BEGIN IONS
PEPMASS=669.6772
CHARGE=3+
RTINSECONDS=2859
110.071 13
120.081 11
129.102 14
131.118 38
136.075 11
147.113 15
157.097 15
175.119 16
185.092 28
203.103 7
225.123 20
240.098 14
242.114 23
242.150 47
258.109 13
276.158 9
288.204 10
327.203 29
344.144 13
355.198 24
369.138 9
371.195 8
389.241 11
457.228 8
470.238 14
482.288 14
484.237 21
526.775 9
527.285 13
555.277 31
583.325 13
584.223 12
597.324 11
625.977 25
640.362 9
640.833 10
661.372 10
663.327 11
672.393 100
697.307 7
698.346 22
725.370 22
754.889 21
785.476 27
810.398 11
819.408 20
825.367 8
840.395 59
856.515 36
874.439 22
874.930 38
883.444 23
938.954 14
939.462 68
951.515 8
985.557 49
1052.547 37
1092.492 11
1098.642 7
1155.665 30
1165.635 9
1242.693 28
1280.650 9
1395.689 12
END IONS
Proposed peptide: LQQELDDLLVDQDH(+57.02)LR [uncertain, 45%]; else IQQELDDLLVDQDH(+57.02)LR [uncertain, 45%]
These differ only by I and L, which have the same mass.
Annotation (first sequence): H immonium = 110.071 | y(1) = 175.119 | b(2)-NH3 = 225.123 | internal QE-H2O = 240.098 | b(2) = 242.150 | internal QE = 258.109 | y(2) = 288.204 | internal LDD = 344.144 | internal QEL = 371.195 | internal LDDL = 457.228 | y(7)++ = 470.238 | y(3) = 482.288 | y(8)++ = 526.775 | y(9)++ = 583.325 | y(10)++ = 640.833 | y(11)++ = 698.346 | y(5) = 725.370 | y(12)++ = 754.889 | y(13)-H2O++ = 810.398 | y(13)++ = 819.408 | b(7)-NH3 = 825.367 | y(6) = 840.395 | y(14)-H2O++ = 874.439 | y(14)-NH3++ = 874.930 | y(14)++ = 883.444 | y(15)-NH3++ = 938.954 | y(7) = 939.462 | y(8) = 1052.547 | y(9) = 1165.635 | y(10) = 1280.650 | y(11) = 1395.689

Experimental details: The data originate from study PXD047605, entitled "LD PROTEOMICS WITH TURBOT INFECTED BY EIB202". The sample was obtained from Scophthalmus maximus. Sample conditions: material: liver lipid droplets; time: 48 hours post-injection; treatment: PBS injection (control). Digestion of the proteins employed trypsin. Instrument and fragmentation method: Q Exactive HF, HCD.